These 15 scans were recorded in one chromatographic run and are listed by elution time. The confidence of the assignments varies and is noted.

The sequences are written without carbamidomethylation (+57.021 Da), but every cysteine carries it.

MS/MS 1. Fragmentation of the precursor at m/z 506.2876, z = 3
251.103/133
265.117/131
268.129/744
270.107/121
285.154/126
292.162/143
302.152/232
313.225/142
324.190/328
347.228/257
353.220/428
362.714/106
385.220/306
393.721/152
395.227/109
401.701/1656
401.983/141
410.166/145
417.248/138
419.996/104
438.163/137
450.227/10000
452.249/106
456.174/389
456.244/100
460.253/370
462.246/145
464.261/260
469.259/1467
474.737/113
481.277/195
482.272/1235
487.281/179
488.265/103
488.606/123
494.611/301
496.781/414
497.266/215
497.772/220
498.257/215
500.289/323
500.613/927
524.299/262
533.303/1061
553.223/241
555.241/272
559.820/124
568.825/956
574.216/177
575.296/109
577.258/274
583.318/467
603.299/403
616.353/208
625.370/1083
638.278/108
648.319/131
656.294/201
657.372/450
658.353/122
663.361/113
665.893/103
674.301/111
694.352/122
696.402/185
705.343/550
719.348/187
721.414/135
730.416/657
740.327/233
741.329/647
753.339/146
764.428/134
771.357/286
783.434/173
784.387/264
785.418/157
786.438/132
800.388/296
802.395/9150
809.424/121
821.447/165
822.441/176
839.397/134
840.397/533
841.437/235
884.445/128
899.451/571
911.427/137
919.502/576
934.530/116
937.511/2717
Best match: GQ(-nh3)VLAKPGSITPHTK (75%)
Observed mass: 1515.841 Da
Annotated peaks:
b3-NH3+ 251.103
b3+ 268.129
y5++ 292.162
internal LAK 313.225
internal Q(-nh3)VL 324.190
y3+ 385.220
internal Q(-nh3)VLA 395.227
y12+++ 417.248
b5+ 452.249
internal PGSIT 456.244
y9-H2O++ 460.253
y4-H2O+ 464.261
y9++ 469.259
y4+ 482.272
y14+++ 487.281
parent-H2O+++ 500.289
parent-NH3+++ 500.613
y10-H2O++ 524.299
y10++ 533.303
y11-H2O++ 559.820
y11++ 568.825
y5+ 583.318
y12-H2O++ 616.353
y12++ 625.370
y13-H2O++ 665.893
y6+ 696.402
y14-H2O++ 721.414
y14++ 730.416
y7+ 783.434
b9+ 821.447
y8-H2O+ 822.441
y9-H2O+ 919.502
b10+ 934.530
y9+ 937.511

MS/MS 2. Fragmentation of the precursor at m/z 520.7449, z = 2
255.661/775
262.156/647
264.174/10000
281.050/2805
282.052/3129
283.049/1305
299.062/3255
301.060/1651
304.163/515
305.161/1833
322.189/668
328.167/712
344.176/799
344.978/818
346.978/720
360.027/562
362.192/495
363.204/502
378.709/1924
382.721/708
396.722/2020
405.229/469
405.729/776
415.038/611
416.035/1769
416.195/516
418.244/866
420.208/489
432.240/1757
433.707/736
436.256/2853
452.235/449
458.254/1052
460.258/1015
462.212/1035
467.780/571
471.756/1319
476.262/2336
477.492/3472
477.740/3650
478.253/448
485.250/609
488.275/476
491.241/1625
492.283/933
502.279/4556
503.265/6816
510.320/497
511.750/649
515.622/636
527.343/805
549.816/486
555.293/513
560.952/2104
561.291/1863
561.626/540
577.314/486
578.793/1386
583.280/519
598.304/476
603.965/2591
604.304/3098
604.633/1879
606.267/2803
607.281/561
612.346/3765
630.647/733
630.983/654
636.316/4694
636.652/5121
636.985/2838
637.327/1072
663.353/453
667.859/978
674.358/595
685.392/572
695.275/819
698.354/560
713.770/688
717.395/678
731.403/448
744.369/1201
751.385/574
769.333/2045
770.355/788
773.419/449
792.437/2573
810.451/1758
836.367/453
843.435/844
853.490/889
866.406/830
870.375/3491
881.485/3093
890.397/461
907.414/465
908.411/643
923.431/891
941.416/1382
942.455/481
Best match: VATYDAMNR (90%)
Precursor error: -0.4 ppm | Matched intensity: 9% | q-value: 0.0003 | Observed mass: 1039.475 Da | Stretches of unproven order: M7-R9
Annotated peaks:
y3+ 420.208
y8-H2O++ 462.212
y4+ 491.241
y5+ 606.267
y6+ 769.333
y7+ 870.375
y8+ 941.416

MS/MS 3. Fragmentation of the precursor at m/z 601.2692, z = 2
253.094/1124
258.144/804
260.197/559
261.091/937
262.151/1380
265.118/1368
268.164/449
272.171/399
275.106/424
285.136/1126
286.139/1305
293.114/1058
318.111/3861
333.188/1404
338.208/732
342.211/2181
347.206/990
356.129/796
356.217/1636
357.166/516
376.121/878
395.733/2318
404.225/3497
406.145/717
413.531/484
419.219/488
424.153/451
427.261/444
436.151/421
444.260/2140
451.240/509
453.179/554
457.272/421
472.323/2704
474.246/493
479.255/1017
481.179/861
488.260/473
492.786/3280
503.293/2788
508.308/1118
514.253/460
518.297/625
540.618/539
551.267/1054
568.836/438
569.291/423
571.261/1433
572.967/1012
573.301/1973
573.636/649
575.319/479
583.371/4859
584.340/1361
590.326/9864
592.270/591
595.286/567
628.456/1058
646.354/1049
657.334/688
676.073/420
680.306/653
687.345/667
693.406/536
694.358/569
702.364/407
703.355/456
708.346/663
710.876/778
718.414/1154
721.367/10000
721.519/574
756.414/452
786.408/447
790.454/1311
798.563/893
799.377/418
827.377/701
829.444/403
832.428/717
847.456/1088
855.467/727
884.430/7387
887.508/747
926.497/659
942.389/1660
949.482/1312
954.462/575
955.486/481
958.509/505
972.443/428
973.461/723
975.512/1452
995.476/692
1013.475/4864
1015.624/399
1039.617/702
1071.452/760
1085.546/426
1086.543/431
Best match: GMEYMSVAASR (99%)
Precursor error: -2.4 ppm | Matched intensity: 41% | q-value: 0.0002 | Observed mass: 1200.524 Da | Stretches of unproven order: G1-M2, S10-R11
Annotated peaks:
internal SVA 258.144
y2+ 262.151
b3+ 318.111
y3+ 333.188
y4+ 404.225
internal MEY-H2O 406.145
internal MEY 424.153
a4+ 453.179
b4+ 481.179
y5+ 503.293
y6-NH3+ 573.301
y6+ 590.326
parent-H2O++ 592.270
y7-H2O+ 703.355
y7+ 721.367
y8+ 884.430
y9+ 1013.475

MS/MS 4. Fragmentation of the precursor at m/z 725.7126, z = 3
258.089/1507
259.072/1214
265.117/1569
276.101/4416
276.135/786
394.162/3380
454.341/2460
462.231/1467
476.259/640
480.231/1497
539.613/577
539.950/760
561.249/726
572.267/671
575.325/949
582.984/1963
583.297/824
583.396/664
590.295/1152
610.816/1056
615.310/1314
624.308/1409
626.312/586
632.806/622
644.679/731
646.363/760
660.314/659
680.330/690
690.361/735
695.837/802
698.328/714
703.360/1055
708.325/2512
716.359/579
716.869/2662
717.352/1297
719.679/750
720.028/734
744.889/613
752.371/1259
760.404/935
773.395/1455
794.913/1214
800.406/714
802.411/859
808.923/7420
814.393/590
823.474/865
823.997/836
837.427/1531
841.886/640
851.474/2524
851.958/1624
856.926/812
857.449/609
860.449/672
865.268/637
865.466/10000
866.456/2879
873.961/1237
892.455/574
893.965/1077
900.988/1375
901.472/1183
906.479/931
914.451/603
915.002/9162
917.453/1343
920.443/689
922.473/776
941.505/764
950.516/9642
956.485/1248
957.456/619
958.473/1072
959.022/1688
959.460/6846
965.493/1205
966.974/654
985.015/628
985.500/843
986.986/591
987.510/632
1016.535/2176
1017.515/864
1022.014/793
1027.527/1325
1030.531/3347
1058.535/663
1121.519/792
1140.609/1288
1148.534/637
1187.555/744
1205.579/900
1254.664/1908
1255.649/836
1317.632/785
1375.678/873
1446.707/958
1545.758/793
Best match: ILKVESGNDAINPHGAIVACP (99%)
Precursor error: +0.3 ppm | Matched intensity: 41% | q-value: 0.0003 | Observed mass: 2174.116 Da | Stretches of unproven order: I1-V4, E5-A10, P13-H14
Annotated peaks:
y2-H2O+ 258.089
y2+ 276.101
b4+ 454.341
internal PHGAI 476.259
internal PHGAIV 575.325
parent-NH3+++ 720.028
b14++ 744.889
b15++ 773.395
b16-NH3++ 800.406
b16++ 808.923
b8-H2O+ 823.474
b17++ 865.466
b18-NH3++ 906.479
b18++ 915.002
b19-H2O++ 941.505
b19++ 950.516
b20-NH3++ 1022.014
b10+ 1027.527
b20++ 1030.531
b11+ 1140.609
b12+ 1254.664
y13-NH3+ 1317.632

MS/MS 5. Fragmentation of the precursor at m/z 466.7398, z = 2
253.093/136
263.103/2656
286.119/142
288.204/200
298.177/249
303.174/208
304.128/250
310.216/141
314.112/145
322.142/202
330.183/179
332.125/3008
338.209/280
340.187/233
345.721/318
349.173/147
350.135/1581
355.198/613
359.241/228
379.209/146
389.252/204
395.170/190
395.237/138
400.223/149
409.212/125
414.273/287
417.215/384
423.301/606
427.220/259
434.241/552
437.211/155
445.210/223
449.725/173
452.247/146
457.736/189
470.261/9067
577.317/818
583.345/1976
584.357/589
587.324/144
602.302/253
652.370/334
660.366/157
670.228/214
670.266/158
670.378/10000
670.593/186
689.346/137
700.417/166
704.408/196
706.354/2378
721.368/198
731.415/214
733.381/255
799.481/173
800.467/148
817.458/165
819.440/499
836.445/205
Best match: DFSLPEPK (98%)
Precursor error: -0.1 ppm | Matched intensity: 71% | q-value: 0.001 | Observed mass: 931.465 Da | Stretches of unproven order: D1-F2, P5-K8
Annotated peaks:
b2+ 263.103
internal SLP 298.177
a3+ 322.142
b3-H2O+ 332.125
internal LPE 340.187
b3+ 350.135
y3-H2O+ 355.198
y7-H2O++ 400.223
internal SLPE 427.220
b4-H2O+ 445.210
y4-H2O+ 452.247
parent-H2O++ 457.736
y4+ 470.261
y5+ 583.345
y6-H2O+ 652.370
y6+ 670.378

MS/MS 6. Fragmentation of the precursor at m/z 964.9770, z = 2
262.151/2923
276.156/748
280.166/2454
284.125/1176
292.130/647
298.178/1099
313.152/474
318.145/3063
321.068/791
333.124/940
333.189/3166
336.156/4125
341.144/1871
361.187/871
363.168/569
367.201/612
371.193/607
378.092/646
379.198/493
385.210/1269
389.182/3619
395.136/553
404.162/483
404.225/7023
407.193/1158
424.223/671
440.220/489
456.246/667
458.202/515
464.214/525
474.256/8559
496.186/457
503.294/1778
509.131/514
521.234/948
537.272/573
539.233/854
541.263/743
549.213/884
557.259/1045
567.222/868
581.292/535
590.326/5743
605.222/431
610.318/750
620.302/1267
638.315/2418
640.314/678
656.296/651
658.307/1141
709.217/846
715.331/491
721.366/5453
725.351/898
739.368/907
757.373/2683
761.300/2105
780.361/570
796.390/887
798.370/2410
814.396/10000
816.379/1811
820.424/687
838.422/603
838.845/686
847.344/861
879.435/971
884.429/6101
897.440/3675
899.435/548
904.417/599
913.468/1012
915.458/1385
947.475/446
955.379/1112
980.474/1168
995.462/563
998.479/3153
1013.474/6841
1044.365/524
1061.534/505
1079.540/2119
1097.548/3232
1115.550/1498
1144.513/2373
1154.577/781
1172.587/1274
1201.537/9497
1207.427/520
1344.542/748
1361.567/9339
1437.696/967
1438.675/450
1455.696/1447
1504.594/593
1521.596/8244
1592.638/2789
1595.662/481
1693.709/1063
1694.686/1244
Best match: AAVEGETGTVTVGPGEPTVSA (99%)
Precursor error: +1.0 ppm | Matched intensity: 32% | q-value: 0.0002 | Observed mass: 1927.939 Da | Stretches of unproven order: A1-E4, G5-E6, P14-E16, P17-T18, V19-A21
Annotated peaks:
y3+ 276.156
internal PTV-H2O 280.166
internal PGE 284.125
internal PTV 298.178
internal GPGE 341.144
b4+ 371.193
internal PTVS 385.210
y5-H2O+ 456.246
y5+ 474.256
b6+ 557.259
internal PGEPTV 581.292
b7+ 658.307
b8+ 715.331
y8-H2O+ 739.368
y8+ 757.373
y9-H2O+ 796.390
b9-H2O+ 798.370
y9+ 814.396
b9+ 816.379
b10-H2O+ 897.440
y10+ 913.468
b10+ 915.458
b11-H2O+ 998.479
b12-H2O+ 1097.548
b12+ 1115.550
b13-H2O+ 1154.577
b13+ 1172.587
b16-H2O+ 1437.696
b16+ 1455.696

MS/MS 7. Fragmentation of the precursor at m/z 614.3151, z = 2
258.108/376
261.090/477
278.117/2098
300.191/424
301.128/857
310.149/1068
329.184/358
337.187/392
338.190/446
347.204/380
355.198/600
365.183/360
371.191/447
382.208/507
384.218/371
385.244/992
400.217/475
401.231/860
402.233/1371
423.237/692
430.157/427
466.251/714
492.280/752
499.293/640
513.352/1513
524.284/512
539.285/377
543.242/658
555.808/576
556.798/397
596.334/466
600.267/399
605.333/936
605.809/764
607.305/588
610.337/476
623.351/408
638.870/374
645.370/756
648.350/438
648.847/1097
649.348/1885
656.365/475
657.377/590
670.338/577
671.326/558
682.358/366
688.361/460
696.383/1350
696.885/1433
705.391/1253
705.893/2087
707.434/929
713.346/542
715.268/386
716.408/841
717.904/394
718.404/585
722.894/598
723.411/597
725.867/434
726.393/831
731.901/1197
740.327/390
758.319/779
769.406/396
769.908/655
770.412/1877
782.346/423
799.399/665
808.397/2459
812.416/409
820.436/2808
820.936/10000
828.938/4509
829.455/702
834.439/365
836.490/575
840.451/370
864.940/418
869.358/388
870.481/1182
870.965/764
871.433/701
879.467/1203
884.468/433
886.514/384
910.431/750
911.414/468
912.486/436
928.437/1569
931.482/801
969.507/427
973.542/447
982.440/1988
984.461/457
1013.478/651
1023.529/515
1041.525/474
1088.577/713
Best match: AVSAGLGDQELPA (80%)
Observed mass: 1226.616 Da
Annotated peaks:
y3+ 300.191
b4+ 329.184
b6+ 499.293
y5-H2O+ 539.285
parent-NH3++ 605.809
b8+ 671.326
b9+ 799.399
b10-H2O+ 910.431
b10-NH3+ 911.414
b10+ 928.437
b11-H2O+ 1023.529
b11+ 1041.525

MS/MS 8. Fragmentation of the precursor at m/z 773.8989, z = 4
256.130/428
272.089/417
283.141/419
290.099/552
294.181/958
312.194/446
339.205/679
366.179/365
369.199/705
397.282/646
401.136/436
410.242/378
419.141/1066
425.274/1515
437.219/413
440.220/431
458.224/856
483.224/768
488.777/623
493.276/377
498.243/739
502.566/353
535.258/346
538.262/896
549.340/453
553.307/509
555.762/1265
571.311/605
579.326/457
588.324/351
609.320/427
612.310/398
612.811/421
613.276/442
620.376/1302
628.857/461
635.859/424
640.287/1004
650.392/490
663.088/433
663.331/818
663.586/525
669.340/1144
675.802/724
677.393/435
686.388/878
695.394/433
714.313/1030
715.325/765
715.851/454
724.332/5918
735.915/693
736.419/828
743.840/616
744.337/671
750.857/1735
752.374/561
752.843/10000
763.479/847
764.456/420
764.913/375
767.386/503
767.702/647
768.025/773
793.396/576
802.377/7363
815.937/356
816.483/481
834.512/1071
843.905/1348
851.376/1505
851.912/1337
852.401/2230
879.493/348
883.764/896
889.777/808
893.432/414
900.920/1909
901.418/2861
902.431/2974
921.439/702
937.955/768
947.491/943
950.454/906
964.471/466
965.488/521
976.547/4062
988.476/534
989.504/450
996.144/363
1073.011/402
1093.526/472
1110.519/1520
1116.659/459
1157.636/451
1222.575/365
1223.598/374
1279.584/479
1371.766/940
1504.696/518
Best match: LTPLPQLAGPQTATVVGPAGEEIHTDEHGR via the M+1 peak (90%)
Matched intensity: 53% | Observed mass: 3091.566 Da (M+1 peak) | Stretches of unproven order: L1-P3, P5-Q6, G9-Q11, G20-E22, H28-R30
Annotated peaks:
internal GPQ 283.141
b3-H2O+ 294.181
b3+ 312.194
internal LPQ 339.205
y3+ 369.199
a4+ 397.282
internal PQLA 410.242
b4+ 425.274
y13+++ 483.224
y4+ 498.243
y15+++ 535.258
internal PLPQL 549.340
y5+ 613.276
internal PLPQLA 620.376
y11++ 640.287
b6+ 650.392
y12++ 675.802
y6+ 714.313
y13-H2O++ 715.325
y13++ 724.332
y14-H2O++ 743.840
y14-NH3++ 744.337
y14++ 752.843
b7+ 763.479
y15++ 802.377
b8-H2O+ 816.483
b8+ 834.512
y7+ 851.376
y16++ 851.912
y26+++ 889.777
y17-H2O++ 893.432
y17++ 902.431
y18++ 937.955
y8+ 964.471
y19++ 988.476
b11+ 1116.659
y11+ 1279.584
b14-H2O+ 1371.766
y14+ 1504.696

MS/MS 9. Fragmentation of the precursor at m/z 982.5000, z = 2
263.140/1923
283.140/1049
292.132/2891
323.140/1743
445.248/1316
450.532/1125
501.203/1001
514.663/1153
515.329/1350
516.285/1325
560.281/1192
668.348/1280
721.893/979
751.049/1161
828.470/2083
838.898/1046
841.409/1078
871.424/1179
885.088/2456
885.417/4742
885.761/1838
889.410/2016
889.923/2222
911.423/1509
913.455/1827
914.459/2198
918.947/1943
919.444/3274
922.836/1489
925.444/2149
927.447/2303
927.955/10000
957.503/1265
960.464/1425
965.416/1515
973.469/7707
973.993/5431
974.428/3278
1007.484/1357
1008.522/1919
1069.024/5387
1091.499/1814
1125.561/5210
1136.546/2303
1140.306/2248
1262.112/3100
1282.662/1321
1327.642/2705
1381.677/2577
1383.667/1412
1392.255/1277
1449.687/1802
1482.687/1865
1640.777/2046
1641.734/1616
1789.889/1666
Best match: AYSLMVGREESPENLLR (60%)
Observed mass: 1962.985 Da
Annotated peaks:
y4+ 515.329
y7+ 828.470
b15++ 838.898
y8+ 957.503
parent-NH3++ 973.993
b9+ 1007.484
b10+ 1136.546
y11-NH3+ 1282.662
b13+ 1449.687
b16+ 1789.889

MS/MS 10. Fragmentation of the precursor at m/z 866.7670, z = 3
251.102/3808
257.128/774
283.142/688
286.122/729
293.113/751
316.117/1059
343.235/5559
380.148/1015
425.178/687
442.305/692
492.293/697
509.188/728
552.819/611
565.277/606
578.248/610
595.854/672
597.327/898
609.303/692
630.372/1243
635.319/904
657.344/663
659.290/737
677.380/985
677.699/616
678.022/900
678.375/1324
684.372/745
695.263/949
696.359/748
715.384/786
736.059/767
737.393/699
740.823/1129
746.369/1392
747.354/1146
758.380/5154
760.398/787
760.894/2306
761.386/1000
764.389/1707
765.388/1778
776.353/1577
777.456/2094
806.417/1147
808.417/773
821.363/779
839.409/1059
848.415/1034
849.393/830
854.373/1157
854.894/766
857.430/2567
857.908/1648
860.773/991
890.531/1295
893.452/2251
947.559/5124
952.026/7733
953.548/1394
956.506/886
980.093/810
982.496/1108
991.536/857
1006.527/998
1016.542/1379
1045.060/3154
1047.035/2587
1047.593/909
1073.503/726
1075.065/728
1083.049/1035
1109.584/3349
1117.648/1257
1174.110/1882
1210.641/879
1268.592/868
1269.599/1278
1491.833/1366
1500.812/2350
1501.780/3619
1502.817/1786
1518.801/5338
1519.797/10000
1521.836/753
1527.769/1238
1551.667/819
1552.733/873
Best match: SYEEGEPPRGNTYAVGLFSTVPVK via the M+1 peak (99%)
Matched intensity: 36% | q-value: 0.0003 | Observed mass: 2597.279 Da (M+1 peak) | Stretches of unproven order: S1-Y2, P7-T12, S19-T20, P22-K24
Annotated peaks:
b2+ 251.102
internal EEG 316.117
y3+ 343.235
b3+ 380.148
y4+ 442.305
b4+ 509.188
y6+ 630.372
b12++ 659.290
b6+ 695.263
b13++ 740.823
b14++ 776.353
y7+ 777.456
b16++ 854.373
parent-NH3+++ 860.773
y8+ 890.531
y9+ 947.559
y18++ 952.026
y19++ 1016.542
y20++ 1045.060
y21++ 1109.584
y11+ 1117.648
y22++ 1174.110
b14+ 1551.667

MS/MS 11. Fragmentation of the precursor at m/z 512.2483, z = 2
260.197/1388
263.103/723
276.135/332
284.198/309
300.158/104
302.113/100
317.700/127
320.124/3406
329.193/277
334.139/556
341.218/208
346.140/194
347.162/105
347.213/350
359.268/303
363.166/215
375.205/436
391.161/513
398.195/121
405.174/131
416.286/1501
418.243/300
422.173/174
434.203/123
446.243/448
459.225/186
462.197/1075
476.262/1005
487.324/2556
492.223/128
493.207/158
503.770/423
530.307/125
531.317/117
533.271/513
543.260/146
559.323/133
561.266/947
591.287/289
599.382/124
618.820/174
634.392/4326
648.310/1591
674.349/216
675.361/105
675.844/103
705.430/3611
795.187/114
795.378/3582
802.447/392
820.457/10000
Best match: DIFGDFGPR (99%)
Precursor error: -0.1 ppm | Matched intensity: 15% | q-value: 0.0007 | Observed mass: 1022.482 Da | Stretches of unproven order: D1-I2, G7-R9
Annotated peaks:
y3+ 329.193
y7++ 398.195
y4+ 476.262
y5+ 591.287
y6+ 648.310
y7+ 795.378

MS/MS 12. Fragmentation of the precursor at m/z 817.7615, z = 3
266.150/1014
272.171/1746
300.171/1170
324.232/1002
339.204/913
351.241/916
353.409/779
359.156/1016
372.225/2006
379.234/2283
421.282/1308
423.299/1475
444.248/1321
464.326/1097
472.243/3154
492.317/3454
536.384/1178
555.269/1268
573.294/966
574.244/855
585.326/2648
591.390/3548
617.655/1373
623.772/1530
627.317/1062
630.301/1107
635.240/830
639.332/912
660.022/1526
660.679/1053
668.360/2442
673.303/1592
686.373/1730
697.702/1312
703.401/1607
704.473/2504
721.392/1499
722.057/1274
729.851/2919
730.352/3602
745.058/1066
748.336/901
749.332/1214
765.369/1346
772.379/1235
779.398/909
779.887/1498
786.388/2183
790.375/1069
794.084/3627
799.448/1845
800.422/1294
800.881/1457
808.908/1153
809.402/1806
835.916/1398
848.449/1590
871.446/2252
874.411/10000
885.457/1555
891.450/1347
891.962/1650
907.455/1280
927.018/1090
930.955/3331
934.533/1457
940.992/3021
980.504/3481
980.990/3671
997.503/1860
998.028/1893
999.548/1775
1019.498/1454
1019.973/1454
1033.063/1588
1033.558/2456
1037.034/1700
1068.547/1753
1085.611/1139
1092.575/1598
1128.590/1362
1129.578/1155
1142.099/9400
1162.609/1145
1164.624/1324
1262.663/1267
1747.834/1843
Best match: APPLLVIPPRPDEGGGMDHVIAAE (90%)
Precursor error: -0.0 ppm | Matched intensity: 31% | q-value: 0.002 | Observed mass: 2450.263 Da | Stretches of unproven order: P8-E24
Annotated peaks:
b3+ 266.150
internal PLL 324.232
a4+ 351.241
b4+ 379.234
internal PPLL 421.282
internal PLLV 423.299
a5+ 464.326
b5+ 492.317
internal PLLVI 536.384
b6+ 591.390
b7+ 704.473
y23+++ 794.084
y17++ 874.411
y18++ 930.955
y20++ 1037.034
y22++ 1142.099
y17+ 1747.834

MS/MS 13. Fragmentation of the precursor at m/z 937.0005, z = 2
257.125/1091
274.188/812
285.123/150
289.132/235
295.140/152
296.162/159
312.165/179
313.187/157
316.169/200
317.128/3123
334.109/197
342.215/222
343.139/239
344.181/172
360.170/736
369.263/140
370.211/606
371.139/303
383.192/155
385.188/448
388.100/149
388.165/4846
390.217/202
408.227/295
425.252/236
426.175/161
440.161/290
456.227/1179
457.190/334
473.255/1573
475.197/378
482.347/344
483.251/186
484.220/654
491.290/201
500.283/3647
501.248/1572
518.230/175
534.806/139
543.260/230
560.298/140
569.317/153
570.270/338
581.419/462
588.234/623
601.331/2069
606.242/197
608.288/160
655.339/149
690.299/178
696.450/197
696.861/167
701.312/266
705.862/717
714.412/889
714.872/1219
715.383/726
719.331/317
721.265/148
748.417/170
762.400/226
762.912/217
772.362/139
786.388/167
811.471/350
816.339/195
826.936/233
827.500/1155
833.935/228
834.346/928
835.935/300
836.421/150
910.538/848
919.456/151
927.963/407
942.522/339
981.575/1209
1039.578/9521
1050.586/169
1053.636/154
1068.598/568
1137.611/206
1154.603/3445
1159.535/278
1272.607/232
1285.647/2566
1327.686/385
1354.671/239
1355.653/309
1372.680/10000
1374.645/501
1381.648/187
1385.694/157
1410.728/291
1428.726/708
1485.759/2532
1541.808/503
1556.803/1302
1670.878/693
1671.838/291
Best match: RVLIVDDVASSGDTLELA (90%)
Precursor error: +1.3 ppm | Matched intensity: 14% | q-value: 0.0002 | Observed mass: 1871.986 Da | Stretches of unproven order: R1-L3, S11-D13, L17-A18
Annotated peaks:
b3+ 369.263
b4+ 482.347
b9++ 491.290
b10++ 534.806
b11-H2O++ 569.317
b5+ 581.419
b13-H2O++ 655.339
b6+ 696.450
b14-H2O++ 705.862
b14++ 714.872
b15-H2O++ 762.400
b15-NH3++ 762.912
b7+ 811.471
b16-H2O++ 826.936
b16++ 835.935
b8+ 910.538
b9+ 981.575
b10-H2O+ 1050.586
b10+ 1068.598
b11-H2O+ 1137.611
y12-H2O+ 1159.535
b13+ 1327.686
b14-H2O+ 1410.728
b14+ 1428.726
b15+ 1541.808
b16+ 1670.878

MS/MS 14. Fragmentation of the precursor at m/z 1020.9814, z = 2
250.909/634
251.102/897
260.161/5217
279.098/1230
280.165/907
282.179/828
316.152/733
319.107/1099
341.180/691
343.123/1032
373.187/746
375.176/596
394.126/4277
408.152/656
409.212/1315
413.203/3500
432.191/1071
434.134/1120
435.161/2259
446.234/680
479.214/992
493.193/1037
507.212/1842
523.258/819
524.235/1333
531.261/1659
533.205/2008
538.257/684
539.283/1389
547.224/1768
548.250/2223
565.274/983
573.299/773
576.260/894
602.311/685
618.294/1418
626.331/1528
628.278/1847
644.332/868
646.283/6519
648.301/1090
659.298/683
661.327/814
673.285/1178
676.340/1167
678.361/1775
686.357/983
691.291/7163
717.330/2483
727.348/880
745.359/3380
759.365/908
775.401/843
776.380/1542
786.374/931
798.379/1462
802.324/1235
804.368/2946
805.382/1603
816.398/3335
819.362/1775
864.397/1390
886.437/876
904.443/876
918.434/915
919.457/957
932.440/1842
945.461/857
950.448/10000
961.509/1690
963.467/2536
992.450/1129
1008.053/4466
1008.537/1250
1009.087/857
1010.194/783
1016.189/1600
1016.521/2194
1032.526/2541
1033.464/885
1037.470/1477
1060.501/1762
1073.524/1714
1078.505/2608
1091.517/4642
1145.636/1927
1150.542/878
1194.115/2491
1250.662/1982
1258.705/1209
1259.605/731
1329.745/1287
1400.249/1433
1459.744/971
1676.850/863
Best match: VDTGCIVAFQPTVDYDIQ (99%)
Precursor error: -1.4 ppm | Matched intensity: 43% | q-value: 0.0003 | Observed mass: 2039.948 Da | Stretches of unproven order: V1-T3, G4-C5, P11-D14, Y15-D16, I17-Q18
Annotated peaks:
y2+ 260.161
b3+ 316.152
internal TGC 319.107
internal FQP 373.187
internal DYD 394.126
internal PTVD 413.203
internal TGCI 432.191
internal DTGC 434.134
internal TVDY 479.214
internal VDYD 493.193
internal DYDI 507.212
b5+ 533.205
y4+ 538.257
a6+ 618.294
b6-H2O+ 628.278
b6+ 646.283
b7-H2O+ 727.348
b7+ 745.359
b8-H2O+ 798.379
b8+ 816.398
y8-H2O+ 932.440
b9-H2O+ 945.461
y8+ 950.448
b9+ 963.467
y9-H2O+ 1060.501
b10-H2O+ 1073.524
y9+ 1078.505
b10+ 1091.517

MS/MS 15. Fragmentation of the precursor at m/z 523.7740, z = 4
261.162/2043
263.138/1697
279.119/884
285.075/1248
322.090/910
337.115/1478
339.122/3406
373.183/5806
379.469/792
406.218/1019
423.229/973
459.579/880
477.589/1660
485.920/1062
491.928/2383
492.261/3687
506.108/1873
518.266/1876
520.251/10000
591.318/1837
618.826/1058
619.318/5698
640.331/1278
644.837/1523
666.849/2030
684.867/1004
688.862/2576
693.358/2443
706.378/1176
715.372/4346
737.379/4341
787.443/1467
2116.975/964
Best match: RTDFVPPPTLAVTEELLR plus a calcium ion in place of two protons (+37.947 Da), site not determined (40%)
Observed mass: 2091.067 Da
Annotated peaks:
b3+ 373.183
b4+ 520.251
b5+ 619.318
y11++ 640.331
y12++ 688.862
y13++ 737.379

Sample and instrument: The sample material stems from Myxococcus xanthus DK 1622. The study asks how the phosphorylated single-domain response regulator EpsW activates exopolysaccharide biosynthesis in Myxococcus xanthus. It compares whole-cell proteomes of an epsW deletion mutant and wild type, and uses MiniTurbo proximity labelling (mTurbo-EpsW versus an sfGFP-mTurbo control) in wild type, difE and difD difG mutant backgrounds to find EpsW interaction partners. Sample conditions: strain: DK1622 background; material: cells. The digestion used trypsin. Fragment spectra were generated by HCD and measured on Orbitrap Exploris 480.